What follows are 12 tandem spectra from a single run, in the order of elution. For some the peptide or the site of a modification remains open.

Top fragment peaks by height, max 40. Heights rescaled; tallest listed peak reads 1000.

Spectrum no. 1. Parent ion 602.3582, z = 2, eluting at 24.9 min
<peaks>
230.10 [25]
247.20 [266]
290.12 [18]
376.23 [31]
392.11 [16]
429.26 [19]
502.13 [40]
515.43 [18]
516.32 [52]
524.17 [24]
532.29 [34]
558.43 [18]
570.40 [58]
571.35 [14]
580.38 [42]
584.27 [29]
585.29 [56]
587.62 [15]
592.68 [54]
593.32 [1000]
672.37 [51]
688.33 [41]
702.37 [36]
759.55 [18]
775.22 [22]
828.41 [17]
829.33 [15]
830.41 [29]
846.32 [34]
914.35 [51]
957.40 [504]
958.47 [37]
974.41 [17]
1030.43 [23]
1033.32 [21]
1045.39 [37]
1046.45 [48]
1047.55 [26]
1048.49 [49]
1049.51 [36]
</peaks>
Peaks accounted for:
m/z 376.23: y1
m/z 688.33: y4
m/z 846.32: y6
m/z 429.26: b3
m/z 516.32: b4
m/z 672.37: a6
m/z 593.32: parent-H2O(2+)
Best match: (tmt)-GAASP(ox)AQK(tmt) (weak)

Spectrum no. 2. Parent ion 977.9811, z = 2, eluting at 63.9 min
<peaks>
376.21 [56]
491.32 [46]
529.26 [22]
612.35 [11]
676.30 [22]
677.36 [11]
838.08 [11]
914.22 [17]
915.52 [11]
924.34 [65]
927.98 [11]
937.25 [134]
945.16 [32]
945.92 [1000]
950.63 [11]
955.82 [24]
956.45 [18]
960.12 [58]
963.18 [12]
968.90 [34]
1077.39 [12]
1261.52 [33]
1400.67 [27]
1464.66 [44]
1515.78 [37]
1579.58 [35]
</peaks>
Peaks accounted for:
m/z 376.21: y1
m/z 491.32: y2
m/z 677.36: y4
m/z 529.26: b3
m/z 676.30: b4
m/z 1464.66: b11
m/z 1579.58: b12
m/z 968.90: parent-H2O(2+)
Best match: (tmt)-LGEM(ox)W(ox)NNTAADDK(tmt) (weak)

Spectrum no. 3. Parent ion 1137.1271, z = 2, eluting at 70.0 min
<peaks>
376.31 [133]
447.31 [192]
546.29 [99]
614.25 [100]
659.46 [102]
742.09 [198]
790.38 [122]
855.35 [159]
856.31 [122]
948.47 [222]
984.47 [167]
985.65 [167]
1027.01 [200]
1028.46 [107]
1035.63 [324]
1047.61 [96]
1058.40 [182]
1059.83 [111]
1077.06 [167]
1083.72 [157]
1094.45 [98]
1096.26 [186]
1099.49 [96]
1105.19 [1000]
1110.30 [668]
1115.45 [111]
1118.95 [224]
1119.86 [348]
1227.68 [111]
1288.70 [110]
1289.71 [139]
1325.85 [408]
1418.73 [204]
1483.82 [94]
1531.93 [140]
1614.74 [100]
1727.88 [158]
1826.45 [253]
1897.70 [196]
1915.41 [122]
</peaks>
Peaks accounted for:
m/z 376.31: y1
m/z 447.31: y2
m/z 546.29: y3
m/z 659.46: y4
m/z 790.38: y5
m/z 1289.71: y9
m/z 1418.73: y10
m/z 1531.93: y11
m/z 614.25: b3
m/z 855.35: b5
m/z 984.47: b6
m/z 1099.49: b7
m/z 1227.68: b8
m/z 1483.82: b10
m/z 1614.74: b11
m/z 1727.88: b12
m/z 1897.70: b14
Best match: (tmt)-QQQQIEN(deam)QQQMLVAK(tmt) (moderate)

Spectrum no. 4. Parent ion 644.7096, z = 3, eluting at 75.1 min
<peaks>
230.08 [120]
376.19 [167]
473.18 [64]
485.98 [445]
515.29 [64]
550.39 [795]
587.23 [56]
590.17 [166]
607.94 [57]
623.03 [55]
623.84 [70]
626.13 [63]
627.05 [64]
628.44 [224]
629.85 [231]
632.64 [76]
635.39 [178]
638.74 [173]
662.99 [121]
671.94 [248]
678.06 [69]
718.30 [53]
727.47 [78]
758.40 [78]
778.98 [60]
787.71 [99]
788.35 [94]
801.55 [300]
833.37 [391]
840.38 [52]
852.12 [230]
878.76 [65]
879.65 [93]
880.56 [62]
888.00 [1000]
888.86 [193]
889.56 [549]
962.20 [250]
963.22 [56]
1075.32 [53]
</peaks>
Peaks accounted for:
m/z 376.19: y1
m/z 485.98: y6(2+)
m/z 550.39: y7(2+)
m/z 607.94: y8(2+)
m/z 671.94: y9(2+)
m/z 801.55: y12(2+)
m/z 590.17: b4
m/z 718.30: b5
m/z 833.37: b6
m/z 962.20: b7
m/z 1075.32: b8
m/z 778.98: b12(2+)
m/z 515.29: y2-NH3
m/z 628.44: y3-NH3
m/z 727.47: y4-NH3
m/z 662.99: y9-H2O(2+)
m/z 635.39: b10-H2O(2+)
m/z 638.74: parent-H2O(3+)
m/z 963.22: b7 isotope
Best match: (tmt)-TSGN(deam)QDEILVIRK(tmt) (strong)
PTMs: a TMT 6/10/11-plex tag on the N-terminus, deamidation on N4 and a TMT 6/10/11-plex tag on K13
Calculated monoisotopic mass: 1931.1093 Da
Bonds covered: 7 of 12

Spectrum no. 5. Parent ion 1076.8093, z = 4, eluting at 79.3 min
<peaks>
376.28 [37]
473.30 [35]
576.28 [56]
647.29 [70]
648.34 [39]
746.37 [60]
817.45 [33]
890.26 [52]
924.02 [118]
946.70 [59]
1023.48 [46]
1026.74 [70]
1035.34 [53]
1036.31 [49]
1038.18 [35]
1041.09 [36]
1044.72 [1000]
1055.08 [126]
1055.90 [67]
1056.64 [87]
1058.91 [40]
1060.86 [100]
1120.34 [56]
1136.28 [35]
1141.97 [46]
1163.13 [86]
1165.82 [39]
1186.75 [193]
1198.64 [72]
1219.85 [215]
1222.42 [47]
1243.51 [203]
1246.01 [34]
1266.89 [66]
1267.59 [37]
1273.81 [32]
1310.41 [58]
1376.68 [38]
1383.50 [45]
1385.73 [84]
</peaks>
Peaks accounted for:
m/z 376.28: y1
m/z 576.28: y3
m/z 647.29: y4
m/z 746.37: y5
m/z 817.45: y6
m/z 1163.13: b30(3+)
m/z 1186.75: b31(3+)
m/z 1219.85: b32(3+)
m/z 1243.51: b33(3+)
m/z 924.02: b23(3+) or y23(3+)
m/z 1056.64: y19-H2O(2+) or y27(3+)
m/z 648.34: y4 isotope
Best match: (tmt)-GASC(cam)SGEEEGARLPEGK(tmt)PVQVATPM(ox)VASSEAVAAEK(tmt) at M+1 (moderate) or (tmt)-GASC(cam)SGEEEGARLPEGK(tmt)PVQVATP(ox)MVASSEAVAAEK(tmt) at M+1 (very weak) or (tmt)-GASC(cam)SGEEEGARLPEGK(tmt)P(ox)VQVATPMVASSEAVAAEK(tmt) at M+1 (very weak) or (tmt)-GASC(cam)SGEEEGARLP(ox)EGK(tmt)PVQVATPMVASSEAVAAEK(tmt) at M+1 (very weak)
Positional isomers that this scan does not fully resolve.

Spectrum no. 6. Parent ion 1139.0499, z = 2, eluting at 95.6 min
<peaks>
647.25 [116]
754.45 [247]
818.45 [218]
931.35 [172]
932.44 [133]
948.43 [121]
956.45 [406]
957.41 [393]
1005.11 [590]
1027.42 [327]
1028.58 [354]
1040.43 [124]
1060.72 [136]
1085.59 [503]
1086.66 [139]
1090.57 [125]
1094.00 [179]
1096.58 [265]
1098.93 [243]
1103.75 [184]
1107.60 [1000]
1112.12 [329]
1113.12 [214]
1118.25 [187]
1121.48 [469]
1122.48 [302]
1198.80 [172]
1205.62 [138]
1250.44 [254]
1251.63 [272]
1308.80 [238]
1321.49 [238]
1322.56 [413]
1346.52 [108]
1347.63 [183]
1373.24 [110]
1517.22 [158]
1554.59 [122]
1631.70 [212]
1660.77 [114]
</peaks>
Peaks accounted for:
m/z 956.45: y8
m/z 1027.42: y9
m/z 1346.52: y11
m/z 647.25: b3
m/z 818.45: b5
m/z 931.35: b6
m/z 1121.48: b7
m/z 1250.44: b8
m/z 1321.49: b9
m/z 1631.70: a12
m/z 1122.48: b7 isotope
Best match: (tmt)-C(cam)QENGLW(kyn)EAPQISC(cam)VPR (weak)

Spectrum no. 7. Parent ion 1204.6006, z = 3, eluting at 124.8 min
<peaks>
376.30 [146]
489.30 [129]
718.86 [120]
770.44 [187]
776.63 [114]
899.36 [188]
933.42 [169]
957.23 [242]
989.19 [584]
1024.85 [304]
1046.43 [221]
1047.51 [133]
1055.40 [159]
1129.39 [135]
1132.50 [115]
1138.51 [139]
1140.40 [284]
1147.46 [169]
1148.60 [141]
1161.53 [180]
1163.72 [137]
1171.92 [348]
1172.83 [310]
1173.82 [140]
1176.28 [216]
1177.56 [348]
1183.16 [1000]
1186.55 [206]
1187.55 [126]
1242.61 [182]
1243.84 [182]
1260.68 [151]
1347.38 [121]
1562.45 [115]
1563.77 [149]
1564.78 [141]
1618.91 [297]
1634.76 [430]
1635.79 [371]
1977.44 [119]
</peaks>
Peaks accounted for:
m/z 376.30: y1
m/z 489.30: y2
m/z 770.44: y5
m/z 899.36: y6
m/z 1055.40: y8
m/z 718.86: y11(2+)
m/z 776.63: y12(2+)
m/z 989.19: y16(2+)
m/z 1024.85: y17(2+)
m/z 1132.50: y19(2+)
m/z 1176.28: y20(2+)
m/z 933.42: b6
m/z 1046.43: b7
m/z 1147.46: b8
m/z 1260.68: b9
m/z 1563.77: b12
m/z 1634.76: b13
m/z 1129.39: b8-H2O
m/z 1242.61: b9-H2O
m/z 1047.51: b7 isotope
m/z 1148.60: b8 isotope
m/z 1564.78: b12 isotope
m/z 1635.79: b13 isotope
Best match: (tmt)-FEVAQELTLSSEAPQEADSFM(ox)GVESGHIK(tmt) at M+1 (moderate) or (tmt)-FEVAQELTLSSEAPQ(deam)EADSFM(ox)GVESGHIK(tmt) (very weak)
The extra dalton could be deamidation or an isotope peak.

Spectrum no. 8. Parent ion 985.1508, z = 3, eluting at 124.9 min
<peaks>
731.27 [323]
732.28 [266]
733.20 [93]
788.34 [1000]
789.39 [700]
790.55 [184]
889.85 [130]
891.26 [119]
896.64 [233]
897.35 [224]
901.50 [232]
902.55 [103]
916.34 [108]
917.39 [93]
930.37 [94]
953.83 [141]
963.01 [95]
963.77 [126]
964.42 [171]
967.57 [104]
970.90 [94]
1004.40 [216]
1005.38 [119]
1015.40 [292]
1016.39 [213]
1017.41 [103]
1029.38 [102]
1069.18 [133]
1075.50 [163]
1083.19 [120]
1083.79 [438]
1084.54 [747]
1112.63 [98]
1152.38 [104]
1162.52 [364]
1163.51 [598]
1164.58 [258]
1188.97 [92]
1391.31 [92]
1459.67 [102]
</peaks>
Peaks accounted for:
m/z 731.27: y6
m/z 788.34: y7
m/z 901.50: y8
m/z 1029.38: y9
m/z 896.64: y15(2+)
m/z 916.34: b7
m/z 1015.40: b8
m/z 1162.52: b9
m/z 889.85: b14(2+)
m/z 963.01: b15(2+)
m/z 1083.79: b17(2+) or y18(2+)
m/z 902.55: y8 isotope
m/z 1016.39: b8 isotope
Best match: (tmt)-ITGTNAEVM(ox)PAQW(kyn)EFQIGPC(cam)EGIR (very weak)

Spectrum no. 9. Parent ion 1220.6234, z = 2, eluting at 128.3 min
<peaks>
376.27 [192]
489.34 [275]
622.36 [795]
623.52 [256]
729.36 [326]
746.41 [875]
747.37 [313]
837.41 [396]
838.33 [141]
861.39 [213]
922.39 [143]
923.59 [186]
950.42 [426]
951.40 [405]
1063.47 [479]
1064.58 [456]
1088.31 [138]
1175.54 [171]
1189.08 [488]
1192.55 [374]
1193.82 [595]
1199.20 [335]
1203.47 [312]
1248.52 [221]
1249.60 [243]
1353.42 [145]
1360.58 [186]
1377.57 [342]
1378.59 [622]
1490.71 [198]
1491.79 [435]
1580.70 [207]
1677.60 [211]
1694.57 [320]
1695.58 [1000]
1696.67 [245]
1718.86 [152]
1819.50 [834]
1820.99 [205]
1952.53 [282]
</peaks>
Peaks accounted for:
m/z 376.27: y1
m/z 489.34: y2
m/z 746.41: y4
m/z 861.39: y5
m/z 1248.52: y8
m/z 1377.57: y9
m/z 1490.71: y10
m/z 622.36: b3
m/z 837.41: b5
m/z 950.42: b6
m/z 1063.47: b7
m/z 1192.55: b8
m/z 729.36: y4-NH3
m/z 1360.58: y9-NH3
m/z 1175.54: b8-NH3
m/z 1677.60: b12-NH3
m/z 922.39: a6
m/z 623.52: b3 isotope
m/z 747.37: y4 isotope
m/z 838.33: b5 isotope
Best match: (tmt)-SW(kyn)DTNLIEC(cam)NLDQELK(tmt) (strong)
PTMs: a TMT 6/10/11-plex tag on the N-terminus, oxidation to kynurenine on W2, carbamidomethylation on C9 and a TMT 6/10/11-plex tag on K16
Calculated monoisotopic mass: 2439.2357 Da
Bonds covered: 9 of 15

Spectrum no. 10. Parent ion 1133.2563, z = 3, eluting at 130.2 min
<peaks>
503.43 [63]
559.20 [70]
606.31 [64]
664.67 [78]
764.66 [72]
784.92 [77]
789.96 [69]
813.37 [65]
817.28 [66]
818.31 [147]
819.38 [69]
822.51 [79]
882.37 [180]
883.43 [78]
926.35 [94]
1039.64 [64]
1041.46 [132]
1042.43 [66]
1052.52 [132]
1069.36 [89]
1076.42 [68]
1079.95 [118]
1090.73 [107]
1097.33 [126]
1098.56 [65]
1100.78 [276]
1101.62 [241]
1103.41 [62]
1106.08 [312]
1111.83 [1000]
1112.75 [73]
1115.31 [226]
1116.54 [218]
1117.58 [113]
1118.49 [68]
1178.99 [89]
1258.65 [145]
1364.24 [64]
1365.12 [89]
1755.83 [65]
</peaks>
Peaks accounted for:
m/z 882.37: y5
m/z 764.66: y11(2+)
m/z 1178.99: y19(2+)
m/z 503.43: b3
m/z 813.37: b6
m/z 1041.46: b8
m/z 784.92: b13(2+)
m/z 1258.65: b22(2+)
m/z 1364.24: b24(2+)
m/z 1039.64: b18-H2O(2+)
m/z 926.35: b7 or b16-H2O(2+)
m/z 883.43: y5 isotope
m/z 1042.43: b8 isotope
Best match: (tmt)-ATTPVNIDSQAQLADDILNAPHPDM(ox)FK(tmt) at M+1 (moderate) or (tmt)-ATTPVNIDSQAQLADDILN(deam)APHPDM(ox)FK(tmt) (very weak)
The extra dalton could be deamidation or an isotope peak.

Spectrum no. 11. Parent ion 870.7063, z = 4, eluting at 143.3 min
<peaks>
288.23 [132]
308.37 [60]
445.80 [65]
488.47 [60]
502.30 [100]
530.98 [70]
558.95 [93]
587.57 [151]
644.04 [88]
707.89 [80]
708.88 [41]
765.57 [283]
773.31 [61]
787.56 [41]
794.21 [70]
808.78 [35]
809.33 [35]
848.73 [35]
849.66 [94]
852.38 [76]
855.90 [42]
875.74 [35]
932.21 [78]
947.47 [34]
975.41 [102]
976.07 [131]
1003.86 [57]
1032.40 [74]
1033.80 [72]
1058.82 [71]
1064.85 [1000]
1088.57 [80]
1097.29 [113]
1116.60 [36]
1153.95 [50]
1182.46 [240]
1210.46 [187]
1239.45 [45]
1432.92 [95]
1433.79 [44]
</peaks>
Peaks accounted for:
m/z 288.23: y2
m/z 787.56: y6
m/z 530.98: y9(2+)
m/z 809.33: y14(2+)
m/z 947.47: y16(2+)
m/z 1033.80: y18(2+)
m/z 1153.95: y20(2+)
m/z 1182.46: y21(2+)
m/z 1239.45: y22(2+)
m/z 308.37: b3(2+)
m/z 445.80: b5(2+)
m/z 502.30: b6(2+)
m/z 1116.60: b7
m/z 558.95: b7(2+)
m/z 587.57: b8(2+)
m/z 644.04: b9(2+)
m/z 707.89: b10(2+)
m/z 765.57: b11(2+)
m/z 794.21: b12(2+)
m/z 875.74: b13(2+)
m/z 932.21: b14(2+)
m/z 1210.46: b19(2+)
m/z 1064.85: b26(3+)
m/z 975.41: b15(2+) or a6
m/z 1097.29: y19(2+) or b27-NH3(3+)
Best match: (tmt)-RNDFQLIGIQDGYLSLLQ(deam)DSGEVREDLR (weak) or (tmt)-RNDFQLIGIQDGYLSLLQDSGEVREDLR at M+1 (very weak)
The extra dalton could be deamidation or an isotope peak.

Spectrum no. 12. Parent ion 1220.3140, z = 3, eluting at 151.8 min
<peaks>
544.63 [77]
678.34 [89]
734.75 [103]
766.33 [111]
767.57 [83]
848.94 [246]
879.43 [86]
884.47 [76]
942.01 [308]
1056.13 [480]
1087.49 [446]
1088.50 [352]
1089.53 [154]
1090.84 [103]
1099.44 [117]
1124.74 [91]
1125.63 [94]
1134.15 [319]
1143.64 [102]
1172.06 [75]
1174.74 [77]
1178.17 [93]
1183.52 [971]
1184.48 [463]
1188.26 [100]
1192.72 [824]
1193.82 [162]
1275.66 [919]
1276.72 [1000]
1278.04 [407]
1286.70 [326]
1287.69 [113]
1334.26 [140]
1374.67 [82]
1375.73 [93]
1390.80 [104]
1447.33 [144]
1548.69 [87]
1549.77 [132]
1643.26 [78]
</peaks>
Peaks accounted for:
m/z 766.33: y5
m/z 879.43: y6
m/z 1275.66: y10
m/z 1374.67: y11
m/z 1548.69: y13
m/z 1549.77: y28(2+)
m/z 544.63: b8(2+)
m/z 678.34: b11(2+)
m/z 734.75: b12(2+)
m/z 848.94: b14(2+)
m/z 884.47: b15(2+)
m/z 942.01: b16(2+)
m/z 1056.13: b18(2+)
m/z 1099.44: b19(2+)
m/z 1192.72: b21(2+)
m/z 1276.72: b23(2+)
m/z 1334.26: b24(2+)
m/z 1390.80: b25(2+)
m/z 1447.33: b26(2+)
m/z 1172.06: y21-H2O(2+)
m/z 1134.15: b20-H2O(2+)
m/z 1183.52: b21-H2O(2+)
Best match: (tmt)-GHHVAQ(deam)LDPLGILDADLDSSVPADIISSTDK(tmt) (moderate)

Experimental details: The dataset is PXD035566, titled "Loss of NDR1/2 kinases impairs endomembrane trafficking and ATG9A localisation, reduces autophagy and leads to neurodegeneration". The sample was sourced from Mus musculus. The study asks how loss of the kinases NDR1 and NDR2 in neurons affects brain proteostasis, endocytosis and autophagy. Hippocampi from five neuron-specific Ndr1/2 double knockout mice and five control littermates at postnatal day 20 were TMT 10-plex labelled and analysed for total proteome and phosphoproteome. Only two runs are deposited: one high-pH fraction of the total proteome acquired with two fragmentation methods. Sample conditions: strain: C57BL/6J background; material: hippocampus; time: postnatal day 20; extract: total proteome (phospho-enrichment flow-through), high-pH reversed-phase fraction; tmt mix: 5 control and 5 Ndr1/2 double knockout hippocampi; fraction: high-pH fraction 4. Digestion protease: trypsin. Spectra were acquired by CID fragmentation; the instrument was Orbitrap Eclipse. Low-resolution MS/MS; allow 0.5 m/z on fragment masses.